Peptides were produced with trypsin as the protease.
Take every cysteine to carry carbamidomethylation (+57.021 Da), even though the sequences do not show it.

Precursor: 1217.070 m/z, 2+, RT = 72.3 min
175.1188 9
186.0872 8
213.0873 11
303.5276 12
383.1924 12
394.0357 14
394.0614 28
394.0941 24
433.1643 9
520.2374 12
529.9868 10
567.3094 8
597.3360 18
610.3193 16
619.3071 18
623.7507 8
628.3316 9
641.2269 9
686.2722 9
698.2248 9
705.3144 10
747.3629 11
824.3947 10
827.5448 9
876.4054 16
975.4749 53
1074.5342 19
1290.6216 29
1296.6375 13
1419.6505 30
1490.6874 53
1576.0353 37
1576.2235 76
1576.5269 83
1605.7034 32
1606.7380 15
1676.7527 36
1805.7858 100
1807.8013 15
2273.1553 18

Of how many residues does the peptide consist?
Number of residues: 22.

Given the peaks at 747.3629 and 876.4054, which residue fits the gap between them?
With a residue mass of 129.0426, glutamate (E) matches the gap of 129.0425.

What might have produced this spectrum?
ETLGQVEADAESEVVEQVESER (99%)

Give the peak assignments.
[(175.1188, "y1"), (520.2374, "y4"), (619.3071, "y5"), (747.3629, "y6"), (876.4054, "y7"), (975.4749, "y8"), (1074.5342, "y9"), (1290.6216, "y11"), (1419.6505, "y12"), (1490.6874, "y13"), (1605.7034, "y14"), (1676.7527, "y15"), (1805.7858, "y16"), (628.3316, "b6"), (213.0873, "b2-H2O"), (383.1924, "b4-H2O"), (610.3193, "b6-H2O"), (186.0872, "internal GQ")]

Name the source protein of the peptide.
Uncharacterized protein (A0A5K4FDA3), residues 28 to 49; it is shared, with other genes numbering 5.

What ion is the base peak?
m/z 1805.7858 = y16; the last 16 residues (EADAESEVVEQVESER), charge 1+.

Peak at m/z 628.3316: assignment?
Peak at m/z 628.3316, assigned b6: the first 6 residues (ETLGQV), charge 1+.

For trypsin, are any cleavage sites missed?
Missed cleavages: none.